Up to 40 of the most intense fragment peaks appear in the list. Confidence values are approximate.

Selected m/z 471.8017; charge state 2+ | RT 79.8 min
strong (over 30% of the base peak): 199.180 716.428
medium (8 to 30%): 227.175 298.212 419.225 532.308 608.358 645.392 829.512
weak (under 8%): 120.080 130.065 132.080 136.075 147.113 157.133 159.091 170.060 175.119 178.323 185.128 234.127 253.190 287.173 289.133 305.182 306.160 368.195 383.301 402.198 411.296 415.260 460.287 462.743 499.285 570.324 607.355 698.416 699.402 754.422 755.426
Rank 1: LLALLNSAK (99%)
Mods: none; Monoisotopic mass: 941.5910 Da; Share of listed intensity explained: 84%; Bonds covered: 7 of 8; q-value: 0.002; Observed mass: 941.589 Da; Cleavage: one end was not made by the enzyme; Order taken from the database: S7-A8
Peak identities: 147.113 is y1; 305.182 is y3; 419.225 is y4; 532.308 is y5; 645.392 is y6; 716.428 is y7; 829.512 is y8; 415.260 is y8 2+; 227.175 is b2; 298.212 is b3; 411.296 is b4; 287.173 is y3-H2O; 402.198 is y4-NH3; 698.416 is y7-H2O; 699.402 is y7-NH3; 199.180 is a2; 383.301 is a4; 157.133 is internal-LA-CO; 185.128 is internal-LA

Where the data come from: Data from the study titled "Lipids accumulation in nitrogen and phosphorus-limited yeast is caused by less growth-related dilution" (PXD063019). Organisms in this study: Yarrowia lipolytica and Rhodotorula toruloides. Sample conditions: strain: IFO0880; material: cells; method: label-free data-dependent acquisition, Orbitrap Fusion Lumos. The sample was digested using trypsin. MS/MS fragmentation: HCD.